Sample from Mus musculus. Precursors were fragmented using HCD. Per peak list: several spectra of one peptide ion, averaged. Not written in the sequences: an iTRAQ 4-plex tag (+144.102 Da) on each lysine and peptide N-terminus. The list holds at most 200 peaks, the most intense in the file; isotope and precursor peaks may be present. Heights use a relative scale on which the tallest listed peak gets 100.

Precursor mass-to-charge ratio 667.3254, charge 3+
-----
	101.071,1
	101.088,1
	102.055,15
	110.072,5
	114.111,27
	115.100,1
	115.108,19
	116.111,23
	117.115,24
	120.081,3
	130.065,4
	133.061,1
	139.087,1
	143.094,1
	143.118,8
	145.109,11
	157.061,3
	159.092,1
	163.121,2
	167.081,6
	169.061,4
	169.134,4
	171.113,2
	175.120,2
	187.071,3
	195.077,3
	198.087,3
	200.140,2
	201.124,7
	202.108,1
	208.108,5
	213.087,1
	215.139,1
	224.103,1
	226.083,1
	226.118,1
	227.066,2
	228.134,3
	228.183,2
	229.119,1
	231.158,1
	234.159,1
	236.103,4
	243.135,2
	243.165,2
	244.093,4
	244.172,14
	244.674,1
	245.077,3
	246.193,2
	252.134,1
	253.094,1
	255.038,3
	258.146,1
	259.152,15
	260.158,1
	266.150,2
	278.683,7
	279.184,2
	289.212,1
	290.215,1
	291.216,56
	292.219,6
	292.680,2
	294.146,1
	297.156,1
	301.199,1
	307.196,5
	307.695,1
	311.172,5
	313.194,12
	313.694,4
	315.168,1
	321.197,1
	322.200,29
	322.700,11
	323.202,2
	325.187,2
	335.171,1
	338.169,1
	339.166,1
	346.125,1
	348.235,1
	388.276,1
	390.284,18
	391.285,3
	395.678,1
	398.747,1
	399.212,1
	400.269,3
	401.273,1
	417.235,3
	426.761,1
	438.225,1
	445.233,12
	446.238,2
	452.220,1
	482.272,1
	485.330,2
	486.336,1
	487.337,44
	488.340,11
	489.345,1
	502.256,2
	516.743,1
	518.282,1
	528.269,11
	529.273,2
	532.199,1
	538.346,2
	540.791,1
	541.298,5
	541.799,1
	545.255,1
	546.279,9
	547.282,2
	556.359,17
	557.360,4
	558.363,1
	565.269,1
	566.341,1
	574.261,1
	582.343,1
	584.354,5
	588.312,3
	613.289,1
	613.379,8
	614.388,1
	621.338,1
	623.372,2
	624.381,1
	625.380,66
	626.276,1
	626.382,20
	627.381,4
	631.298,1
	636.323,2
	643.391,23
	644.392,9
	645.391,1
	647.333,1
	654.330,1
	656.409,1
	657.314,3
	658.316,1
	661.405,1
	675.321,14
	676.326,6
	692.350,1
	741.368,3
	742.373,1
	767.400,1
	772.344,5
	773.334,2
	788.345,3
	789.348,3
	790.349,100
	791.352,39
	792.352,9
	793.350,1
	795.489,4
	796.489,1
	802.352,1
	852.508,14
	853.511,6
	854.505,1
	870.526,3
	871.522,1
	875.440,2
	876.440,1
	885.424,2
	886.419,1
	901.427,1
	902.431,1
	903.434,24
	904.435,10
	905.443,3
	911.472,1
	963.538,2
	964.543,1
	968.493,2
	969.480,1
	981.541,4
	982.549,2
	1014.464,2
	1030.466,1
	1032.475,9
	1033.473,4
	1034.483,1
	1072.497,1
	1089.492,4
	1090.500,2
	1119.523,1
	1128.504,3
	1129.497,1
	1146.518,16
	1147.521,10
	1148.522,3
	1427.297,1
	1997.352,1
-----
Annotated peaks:
  291.22 y1 +K
  390.28 y2 +V
  487.34 y3 +P
  244.17 y3(2+)
  654.33 y4 +S(ph)
  741.37 y5 +S
  911.47 y7 +GI
  968.49 y8 +G
  259.15 b1 +N
  445.23 b2 +W
  546.28 b3 +T
  675.32 b4 +E
  790.35 b5 +D
  903.43 b6 +I
  1032.48 b7 +E
  1089.49 b8 +G
  1146.52 b9 +G
  556.36 y4-98
  636.32 y4-18
  278.68 y4-98(2+)
  643.39 y5-98
  322.20 y5-98(2+)
  528.27 b3-18
  657.31 b4-18
  772.34 b5-18
  885.42 b6-18
  1014.46 b7-18
  1128.50 b9-18
  231.16 a1
  417.24 a2
  518.28 a3
  647.33 a4
  875.44 a6
  143.12 int. GI-28
  169.06 int. EG-18
  171.11 int. GI
  187.07 int. EG
  201.12 int. IS
  215.14 int. IE-28
  226.08 int. EGG-18
  227.07 int. ED-18
  228.13 int. GGI
  229.12 int. DI
  243.14 int. IE
  244.09 int. EGG
  245.08 int. ED
  255.04 int. SS(ph)
  258.15 int. GIS
  315.17 int. GGIS
  346.13 int. TED
  532.20 int. WTED
  102.06 imm. E
  159.09 imm. W
  145.11 intact tag
  114.11 reporter
  115.11 reporter
  116.11 reporter
  117.12 reporter
  244.67 y3(2+)+i
  260.16 b1+i
  279.18 y4-98(2+)+i
  292.22 y1+i
  322.70 y5-98(2+)+i
  323.20 y5-98(2+)+2i
  391.29 y2+i
  446.24 b2+i
  488.34 y3+i
  489.35 y3+2i
  529.27 b3-18+i
  547.28 b3+i
  557.36 y4-98+i
  558.36 y4-98+2i
  644.39 y5-98+i
  645.39 y5-98+2i
  658.32 b4-18+i
  676.33 b4+i
  742.37 y5+i
  773.33 b5-18+i
  791.35 b5+i
  792.35 b5+2i
  793.35 b5+3i
  876.44 a6+i
  886.42 b6-18+i
  904.44 b6+i
  905.44 b6+2i
  969.48 y8+i
  1033.47 b7+i
  1034.48 b7+2i
  1090.50 b8+i
  1129.50 b9-18+i
  1147.52 b9+i
  1148.52 b9+2i
Candidate peptides:
  NWTEDIEGGISS(ph)PVK 99%
Formula: C79[13C]6H135N20[15N]2O31P
Calculated mass: 1998.9543 Da
Share of listed intensity explained: 72%
Species: Mus musculus